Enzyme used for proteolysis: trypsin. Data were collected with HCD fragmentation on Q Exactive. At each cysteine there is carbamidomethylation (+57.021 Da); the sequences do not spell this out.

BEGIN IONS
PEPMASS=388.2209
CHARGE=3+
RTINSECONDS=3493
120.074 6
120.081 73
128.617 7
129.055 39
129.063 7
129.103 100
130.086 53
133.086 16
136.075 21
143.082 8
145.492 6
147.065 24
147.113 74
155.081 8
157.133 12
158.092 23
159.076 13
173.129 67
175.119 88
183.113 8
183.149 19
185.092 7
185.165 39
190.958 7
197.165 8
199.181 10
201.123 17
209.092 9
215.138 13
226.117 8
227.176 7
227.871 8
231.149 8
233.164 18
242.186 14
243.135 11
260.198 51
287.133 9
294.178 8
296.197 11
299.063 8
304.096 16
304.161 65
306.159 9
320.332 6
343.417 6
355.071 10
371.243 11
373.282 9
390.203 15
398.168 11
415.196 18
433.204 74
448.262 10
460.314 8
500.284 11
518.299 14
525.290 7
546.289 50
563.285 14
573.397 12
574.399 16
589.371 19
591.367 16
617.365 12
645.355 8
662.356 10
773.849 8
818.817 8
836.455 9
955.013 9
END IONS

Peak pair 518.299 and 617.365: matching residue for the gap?
Difference 99.066, in line with valine (V) (residue mass 99.068).

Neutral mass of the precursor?
From (m/z − 1.00728) × 3 we get 1161.641 Da.

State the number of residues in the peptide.
A total of 9 residues.

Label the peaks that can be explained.
175.12  y1
433.20  y3
120.08  immonium F
304.16  y2
546.29  y4
158.09  y1-NH3
589.37  a5
415.20  y3-H2O
390.20  internal-FLE
518.30  b4
617.37  b5
500.28  b4-H2O
371.24  b3-H2O
287.13  y2-NH3
645.36  y5

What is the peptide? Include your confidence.
#1 KFLEVLEER, very high

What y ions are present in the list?
y1, y2, y3, y4 and y5.

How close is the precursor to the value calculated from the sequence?
Computed m/z 388.2204, giving +1.3 ppm error.